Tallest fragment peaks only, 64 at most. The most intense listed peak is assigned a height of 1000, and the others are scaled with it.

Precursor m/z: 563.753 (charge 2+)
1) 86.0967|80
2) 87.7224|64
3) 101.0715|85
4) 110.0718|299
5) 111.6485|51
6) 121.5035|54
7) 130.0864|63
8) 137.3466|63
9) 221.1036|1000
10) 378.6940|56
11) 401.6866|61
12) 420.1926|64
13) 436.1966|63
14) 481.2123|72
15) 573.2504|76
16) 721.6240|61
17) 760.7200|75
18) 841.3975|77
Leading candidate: no reliable match
Precursor neutral mass: 1125.491 Da

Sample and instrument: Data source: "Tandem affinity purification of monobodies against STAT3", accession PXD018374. The sample was obtained from Homo sapiens. Instrument used: Q Exactive.